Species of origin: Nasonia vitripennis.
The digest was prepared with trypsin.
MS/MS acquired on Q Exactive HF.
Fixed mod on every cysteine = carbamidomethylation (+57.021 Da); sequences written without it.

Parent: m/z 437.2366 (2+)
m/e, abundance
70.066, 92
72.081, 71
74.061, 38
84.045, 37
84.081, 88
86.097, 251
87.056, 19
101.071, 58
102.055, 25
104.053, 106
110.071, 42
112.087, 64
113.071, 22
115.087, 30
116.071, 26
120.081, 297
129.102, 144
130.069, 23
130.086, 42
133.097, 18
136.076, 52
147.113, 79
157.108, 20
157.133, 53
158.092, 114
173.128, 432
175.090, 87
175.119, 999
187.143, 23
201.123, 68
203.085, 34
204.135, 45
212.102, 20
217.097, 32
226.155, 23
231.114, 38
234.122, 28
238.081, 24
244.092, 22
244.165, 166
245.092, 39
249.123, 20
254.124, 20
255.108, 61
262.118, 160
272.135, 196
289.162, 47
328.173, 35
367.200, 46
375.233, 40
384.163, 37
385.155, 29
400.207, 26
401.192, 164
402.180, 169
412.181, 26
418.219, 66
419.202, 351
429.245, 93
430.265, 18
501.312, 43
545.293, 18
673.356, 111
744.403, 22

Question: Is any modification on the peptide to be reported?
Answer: No, none to report.

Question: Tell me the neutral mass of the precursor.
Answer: 872.459 Da. Working: subtract the proton mass 1.00728 from the m/z, then multiply by 2.

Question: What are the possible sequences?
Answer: SIQDSVPK
Estimated probability: 98%

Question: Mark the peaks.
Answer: {"70.066": "P immonium", "72.081": "V immonium", "84.045": "Q-NH3 immonium", "84.081": "K-NH3 immonium", "86.097": "L/I immonium", "101.071": "Q immonium", "129.102": "y1-H2O", "130.086": "y1-NH3", "147.113": "y1", "173.128": "a2", "201.123": "b2", "226.155": "y2-H2O", "244.165": "y2", "328.173": "y6-H2O^2", "430.265": "y4", "545.293": "y5", "673.356": "y6"}

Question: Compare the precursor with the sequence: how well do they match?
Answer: Calc. m/z 437.2374, error -1.9 ppm.

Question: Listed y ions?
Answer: y1, y2, y4, y5 and y6.

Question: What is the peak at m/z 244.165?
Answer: Assignment for m/z 244.165: y2, i.e. the last 2 residues (PK), charge 1+.